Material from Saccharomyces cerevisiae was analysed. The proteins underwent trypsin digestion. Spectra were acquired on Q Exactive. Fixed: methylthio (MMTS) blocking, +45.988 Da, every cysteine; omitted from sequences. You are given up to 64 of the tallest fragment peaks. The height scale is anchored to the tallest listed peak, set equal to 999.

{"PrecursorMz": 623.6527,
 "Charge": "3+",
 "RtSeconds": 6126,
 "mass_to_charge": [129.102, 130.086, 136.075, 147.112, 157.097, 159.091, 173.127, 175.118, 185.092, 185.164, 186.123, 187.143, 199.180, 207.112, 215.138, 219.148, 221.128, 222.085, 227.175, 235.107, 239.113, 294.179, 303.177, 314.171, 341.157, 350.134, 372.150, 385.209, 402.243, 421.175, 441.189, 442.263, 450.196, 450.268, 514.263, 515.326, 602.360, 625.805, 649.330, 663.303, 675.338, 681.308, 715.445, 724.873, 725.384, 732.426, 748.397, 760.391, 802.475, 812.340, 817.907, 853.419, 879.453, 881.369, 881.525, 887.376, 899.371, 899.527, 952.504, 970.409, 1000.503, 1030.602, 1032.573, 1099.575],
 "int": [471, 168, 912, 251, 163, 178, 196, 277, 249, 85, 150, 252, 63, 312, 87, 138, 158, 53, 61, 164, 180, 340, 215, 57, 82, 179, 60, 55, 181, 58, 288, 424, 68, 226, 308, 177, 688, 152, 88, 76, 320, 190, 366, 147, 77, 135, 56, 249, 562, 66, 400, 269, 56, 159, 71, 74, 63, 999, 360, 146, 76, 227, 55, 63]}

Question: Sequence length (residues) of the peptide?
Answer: Residue count: 17.

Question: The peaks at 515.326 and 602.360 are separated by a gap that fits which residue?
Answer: The observed gap, 87.034, agrees with the residue mass of serine (S), 87.032.

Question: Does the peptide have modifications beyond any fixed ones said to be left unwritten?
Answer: No, none to report.

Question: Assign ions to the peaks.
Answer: 175.118: y1, 402.243: y3, 515.326: y4, 602.360: y5, 715.445: y6, 802.475: y7, 899.527: y8, 450.268: y8++, 239.113: b2, 681.308: b6, 341.157: b6++, 812.340: b7, 899.371: b8, 450.196: b8++, 970.409: b9, 881.525: y8-H2O, 663.303: b6-H2O, 881.369: b8-H2O, 441.189: b8-H2O++, 385.209: PSLS internal

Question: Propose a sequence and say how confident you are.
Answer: THFHSAMSAPSLSLLNR
How sure: very strong, 99%

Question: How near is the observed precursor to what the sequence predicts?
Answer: Calc. m/z 623.6527, error 0.0 ppm.

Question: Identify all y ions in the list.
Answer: y1, y3, y4, y5, y6, y7 and y8.

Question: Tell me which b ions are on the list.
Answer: b2, b6, b7, b8 and b9.

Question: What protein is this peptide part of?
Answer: E3 ubiquitin-protein ligase TOM1 (TOM1, Q03280), residues 2144 to 2160.